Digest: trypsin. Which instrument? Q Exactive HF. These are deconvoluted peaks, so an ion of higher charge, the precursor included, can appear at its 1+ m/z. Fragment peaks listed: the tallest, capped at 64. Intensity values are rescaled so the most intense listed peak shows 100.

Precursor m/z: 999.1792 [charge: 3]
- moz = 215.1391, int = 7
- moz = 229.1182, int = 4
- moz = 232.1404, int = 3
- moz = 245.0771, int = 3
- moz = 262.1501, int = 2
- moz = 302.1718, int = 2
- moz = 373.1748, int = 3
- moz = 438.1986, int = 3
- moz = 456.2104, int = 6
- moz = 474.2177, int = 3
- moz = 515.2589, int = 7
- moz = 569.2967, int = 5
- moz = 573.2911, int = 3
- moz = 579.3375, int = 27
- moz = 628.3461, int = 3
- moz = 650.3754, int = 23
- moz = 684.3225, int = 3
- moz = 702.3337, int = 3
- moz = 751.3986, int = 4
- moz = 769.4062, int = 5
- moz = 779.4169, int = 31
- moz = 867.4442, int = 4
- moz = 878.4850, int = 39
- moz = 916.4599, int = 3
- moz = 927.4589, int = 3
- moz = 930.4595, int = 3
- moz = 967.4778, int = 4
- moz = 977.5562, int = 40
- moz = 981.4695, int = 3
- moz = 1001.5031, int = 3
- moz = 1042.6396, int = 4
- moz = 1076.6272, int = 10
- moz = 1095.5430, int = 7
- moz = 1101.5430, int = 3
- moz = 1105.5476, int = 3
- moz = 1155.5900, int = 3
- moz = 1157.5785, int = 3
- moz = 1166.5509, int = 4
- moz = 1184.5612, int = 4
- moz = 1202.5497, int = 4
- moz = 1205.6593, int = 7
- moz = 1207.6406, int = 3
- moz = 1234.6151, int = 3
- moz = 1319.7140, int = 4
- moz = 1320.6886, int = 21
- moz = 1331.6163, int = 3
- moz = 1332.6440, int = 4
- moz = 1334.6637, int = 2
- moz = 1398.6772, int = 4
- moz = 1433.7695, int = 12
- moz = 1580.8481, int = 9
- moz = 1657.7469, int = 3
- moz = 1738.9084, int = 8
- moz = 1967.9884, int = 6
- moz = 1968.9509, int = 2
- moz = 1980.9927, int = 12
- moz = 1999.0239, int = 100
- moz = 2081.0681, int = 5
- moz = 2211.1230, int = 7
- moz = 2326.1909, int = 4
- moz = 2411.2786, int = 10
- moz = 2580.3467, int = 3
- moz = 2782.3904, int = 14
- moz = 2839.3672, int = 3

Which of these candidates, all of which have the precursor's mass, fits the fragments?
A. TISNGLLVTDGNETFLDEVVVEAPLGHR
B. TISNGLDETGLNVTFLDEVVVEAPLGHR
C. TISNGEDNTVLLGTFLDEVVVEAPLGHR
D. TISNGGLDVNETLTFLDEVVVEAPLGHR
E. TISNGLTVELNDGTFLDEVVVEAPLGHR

Selected: E, TISNGLTVELNDGTFLDEVVVEAPLGHR. In terms of matched b and y ions, the counts are 13 for A, 14 for B, 14 for C, 13 for D and 17 for E.

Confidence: firm
Fragment ions: 215.1391 b2 | 229.1182 int. VE | 245.0771 int. DE | 302.1718 b3 | 456.2104 b5-NH3 | 569.2967 b6-NH3 | 579.3375 y5 | 650.3754 y6 | 769.4062 b8-NH3 | 779.4169 y7 | 878.4850 y8 | 977.5562 y9 | 1076.6272 y10 | 1105.5476 y20++ | 1205.6593 y11 | 1320.6886 y12 | 1398.6772 b14-NH3 | 1433.7695 y13 | 1580.8481 y14 | 1738.9084 y16 | 1967.9884 y18 | 2081.0681 y19 | 2580.3467 y24